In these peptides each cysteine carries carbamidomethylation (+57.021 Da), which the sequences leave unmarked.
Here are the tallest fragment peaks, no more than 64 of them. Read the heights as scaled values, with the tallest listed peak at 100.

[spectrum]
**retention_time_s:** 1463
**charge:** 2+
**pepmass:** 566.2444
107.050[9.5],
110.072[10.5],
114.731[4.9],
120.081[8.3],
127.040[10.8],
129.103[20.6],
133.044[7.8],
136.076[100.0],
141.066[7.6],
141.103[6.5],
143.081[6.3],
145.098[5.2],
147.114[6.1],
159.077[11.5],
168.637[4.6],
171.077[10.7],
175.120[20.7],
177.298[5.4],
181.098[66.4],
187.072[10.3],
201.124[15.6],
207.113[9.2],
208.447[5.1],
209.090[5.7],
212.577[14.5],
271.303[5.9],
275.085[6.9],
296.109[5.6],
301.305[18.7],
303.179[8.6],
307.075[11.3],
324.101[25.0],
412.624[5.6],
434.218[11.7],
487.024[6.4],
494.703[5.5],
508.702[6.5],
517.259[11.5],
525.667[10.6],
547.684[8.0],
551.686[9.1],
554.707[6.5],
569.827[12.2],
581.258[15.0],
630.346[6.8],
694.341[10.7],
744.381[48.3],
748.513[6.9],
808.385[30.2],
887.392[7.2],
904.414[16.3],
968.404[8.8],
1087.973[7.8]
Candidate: YCNLM[Oxidation]MQR (good) / YCNLMM[Oxidation]QR (speculative)
The site of the modification is ambiguous.
Chemical formula: C45H74N14O14S3
Calculated mass: 1130.4671 Da
Matched intensity: 46%
Source protein: Ribonuclease 4 (RNASE4, P34096)
Species: Homo sapiens
Stretches of unproven order: none
Interpreted peaks (first sequence):
136.076  imm. Y
744.381  y6-CH4SO
808.385  y6
324.101  b2
175.120  y1
904.414  y7-CH4SO
581.258  y4
434.218  y3
517.259  y4-CH4SO
694.341  y5
968.404  y7
303.179  y2
133.044  imm. C(cam)
630.346  y5-CH4SO
296.109  a2

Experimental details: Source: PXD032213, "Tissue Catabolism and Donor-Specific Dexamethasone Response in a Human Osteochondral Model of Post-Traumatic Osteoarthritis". Organism(s): Homo sapiens. The proteins had been digested by trypsin. Fragment spectra were generated by HCD and measured on Q Exactive HF-X.